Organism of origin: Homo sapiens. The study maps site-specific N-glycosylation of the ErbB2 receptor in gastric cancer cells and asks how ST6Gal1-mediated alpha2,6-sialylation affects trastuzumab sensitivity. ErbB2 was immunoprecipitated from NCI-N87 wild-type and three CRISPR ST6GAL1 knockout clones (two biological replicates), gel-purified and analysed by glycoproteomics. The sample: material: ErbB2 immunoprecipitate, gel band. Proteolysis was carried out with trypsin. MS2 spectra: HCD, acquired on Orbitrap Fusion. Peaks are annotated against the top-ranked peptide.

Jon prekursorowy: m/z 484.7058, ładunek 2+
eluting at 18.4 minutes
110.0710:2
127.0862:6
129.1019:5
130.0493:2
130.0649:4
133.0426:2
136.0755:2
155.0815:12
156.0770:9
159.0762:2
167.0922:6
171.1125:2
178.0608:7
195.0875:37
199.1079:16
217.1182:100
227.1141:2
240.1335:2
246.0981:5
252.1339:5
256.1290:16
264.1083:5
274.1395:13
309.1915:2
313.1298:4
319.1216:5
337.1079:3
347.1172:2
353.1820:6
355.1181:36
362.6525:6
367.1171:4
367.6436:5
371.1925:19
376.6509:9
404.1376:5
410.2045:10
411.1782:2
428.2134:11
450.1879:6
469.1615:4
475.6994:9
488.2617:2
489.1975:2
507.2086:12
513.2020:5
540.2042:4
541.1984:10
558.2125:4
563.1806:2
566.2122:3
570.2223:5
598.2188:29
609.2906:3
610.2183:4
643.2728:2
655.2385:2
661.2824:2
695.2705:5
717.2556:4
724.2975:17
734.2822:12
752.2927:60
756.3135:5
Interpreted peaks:
- y2 +PT, 217.12
- y3 +G, 274.14
- y4 +P, 371.19
- y5 +G, 428.21
- b2 +GH, 195.09
- b3 +C(+57.02), 355.12
- b4 +W, 541.20
- b5 +G, 598.22
- b6 +P, 695.27
- b7 +G, 752.29
- b7++, 376.65
- y2-H2O, 199.11
- y3-H2O, 256.13
- y4-H2O, 353.18
- y5-H2O, 410.20
- y7-H2O, 756.31
- b3-H2O, 337.11
- b7-H2O, 734.28
- b7-H2O++, 367.64
- a2, 167.09
- a4, 513.20
- a5, 570.22
- a7, 724.30
- parent-H2O++, 475.70
- GP-CO internal, 127.09
- GP internal, 155.08
- PGP internal, 252.13
- C(+57.02)W-CO internal, 319.12
- C(+57.02)W internal, 347.12
- C(+57.02)WG internal, 404.14
- imm H, 110.07
- imm C(cam), 133.04
Leading candidate: GHC(+57.02)WGPGPT (99%)
PTMs: carbamidomethylation on C3 | Calculated mass: 967.3970 Da | Error: +0.0 ppm | Bonds covered: 6 of 8 | Source protein: Receptor tyrosine-protein kinase erbB-2 (ERBB2, P04626) | Species: Homo sapiens | Specificity: one end was not made by the enzyme